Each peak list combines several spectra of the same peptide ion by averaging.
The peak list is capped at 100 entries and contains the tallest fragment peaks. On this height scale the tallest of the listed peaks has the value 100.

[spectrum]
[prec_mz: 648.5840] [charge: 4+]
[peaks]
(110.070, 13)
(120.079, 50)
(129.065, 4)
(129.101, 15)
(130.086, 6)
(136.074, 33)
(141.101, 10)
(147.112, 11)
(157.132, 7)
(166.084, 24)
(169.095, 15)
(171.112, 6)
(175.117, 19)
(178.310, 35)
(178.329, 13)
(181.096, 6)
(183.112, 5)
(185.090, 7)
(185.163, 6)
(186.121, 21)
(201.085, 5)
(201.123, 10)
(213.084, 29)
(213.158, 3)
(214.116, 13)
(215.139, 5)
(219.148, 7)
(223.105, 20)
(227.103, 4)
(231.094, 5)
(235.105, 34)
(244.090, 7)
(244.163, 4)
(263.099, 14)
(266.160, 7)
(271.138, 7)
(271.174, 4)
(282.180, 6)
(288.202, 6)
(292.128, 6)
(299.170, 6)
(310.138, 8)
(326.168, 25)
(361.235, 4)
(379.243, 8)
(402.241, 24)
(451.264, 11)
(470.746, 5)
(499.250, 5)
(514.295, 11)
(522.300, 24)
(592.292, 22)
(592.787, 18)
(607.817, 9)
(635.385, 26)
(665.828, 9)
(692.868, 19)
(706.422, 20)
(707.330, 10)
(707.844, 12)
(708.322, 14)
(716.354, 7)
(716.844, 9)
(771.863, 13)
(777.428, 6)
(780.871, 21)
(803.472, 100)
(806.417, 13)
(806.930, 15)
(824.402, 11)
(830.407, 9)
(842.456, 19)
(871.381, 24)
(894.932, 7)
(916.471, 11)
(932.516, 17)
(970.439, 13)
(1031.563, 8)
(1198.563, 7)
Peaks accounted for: 110.070 is H immonium; 120.079 is F immonium; 136.074 is Y immonium; 141.101 is internal-PA-CO; 169.095 is internal-PA; 175.117 is y1+; 201.085 is internal-AE; 213.084 is internal-TE-H2O; 227.103 is internal-EP; 231.094 is internal-TE; 235.105 is internal-AY; 244.090 is internal-QN[+0.9840]; 263.099 is internal-N[+0.9840]F; 266.160 is b2+; 271.174 is y2-NH3+; 282.180 is internal-PAL; 288.202 is y2+; 292.128 is internal-YQ; 326.168 is internal-VEP; 361.235 is b3-H2O+; 379.243 is b3+; 402.241 is y7++; 451.264 is y3+; 470.746 is b8++; 522.300 is y4+; 592.292 is b10++; 592.787 is b10++ M+1; 635.385 is y5+; 665.828 is b11++; 706.422 is y6+; 707.330 is b12-H2O++; 707.844 is b12-NH3++; 716.354 is b12++; 716.844 is b12++ M+1; 771.863 is b13-H2O++; 777.428 is b7+; 780.871 is b13++; 803.472 is y7+; 806.417 is b21+++; 830.407 is b14++; 894.932 is b15++; 932.516 is y8+; 970.439 is b17-NH3++
Hits: {"HKIPTAEYQN[+0.9840]FTEVEPALAYLR": "high, 99%"}
Mods: deamidation on N10; Backbone bonds with an ion: 16 of 21; Species: Escherichia coli; Order not shown by the fragments: H1-K2, P4-E7, Q9-N10

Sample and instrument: Sample: Escherichia coli. Frag. method: HCD.